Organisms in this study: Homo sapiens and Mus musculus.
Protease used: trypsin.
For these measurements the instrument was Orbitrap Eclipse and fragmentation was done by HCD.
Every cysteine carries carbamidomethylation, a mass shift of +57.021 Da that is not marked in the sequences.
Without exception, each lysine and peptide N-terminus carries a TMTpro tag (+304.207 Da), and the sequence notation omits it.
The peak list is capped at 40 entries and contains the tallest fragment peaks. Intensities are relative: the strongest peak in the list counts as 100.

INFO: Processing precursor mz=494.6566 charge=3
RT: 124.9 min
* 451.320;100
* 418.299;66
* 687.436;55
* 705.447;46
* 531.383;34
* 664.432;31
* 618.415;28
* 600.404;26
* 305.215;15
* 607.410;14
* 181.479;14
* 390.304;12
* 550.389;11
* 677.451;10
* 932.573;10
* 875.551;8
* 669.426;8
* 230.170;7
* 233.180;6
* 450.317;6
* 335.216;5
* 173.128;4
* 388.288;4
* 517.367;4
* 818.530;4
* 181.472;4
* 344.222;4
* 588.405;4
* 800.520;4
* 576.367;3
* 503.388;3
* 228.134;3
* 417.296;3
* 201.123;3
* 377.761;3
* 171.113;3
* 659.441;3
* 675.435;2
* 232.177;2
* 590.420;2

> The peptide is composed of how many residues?
A total of 9 residues.

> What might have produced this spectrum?
#1 LLSSLGGVK, probability 0.99

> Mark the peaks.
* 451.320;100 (y1)
* 418.299;66 (b1)
* 687.436;55 (b4-18)
* 705.447;46 (b4)
* 531.383;34 (b2)
* 664.432;31 (y4)
* 618.415;28 (b3)
* 600.404;26 (b3-18)
* 305.215;15 (cleaved tag)
* 607.410;14 (y3)
* 181.479;14 (unknown)
* 390.304;12 (a1)
* 550.389;11 (y2)
* 677.451;10 (a4)
* 932.573;10 (b7)
* 875.551;8 (b6)
* 669.426;8 (unknown)
* 230.170;7 (unknown)
* 233.180;6 (unknown)
* 450.317;6 (unknown)
* 335.216;5 (unknown)
* 173.128;4 (int(LS-28))
* 388.288;4 (unknown)
* 517.367;4 (unknown)
* 818.530;4 (b5)
* 181.472;4 (unknown)
* 344.222;4 (unknown)
* 588.405;4 (unknown)
* 800.520;4 (b5-18)
* 576.367;3 (unknown)
* 503.388;3 (a2)
* 228.134;3 (int(LGG))
* 417.296;3 (unknown)
* 201.123;3 (int(LS))
* 377.761;3 (unknown)
* 171.113;3 (int(LG))
* 659.441;3 (unknown)
* 675.435;2 (unknown)
* 232.177;2 (unknown)
* 590.420;2 (a3)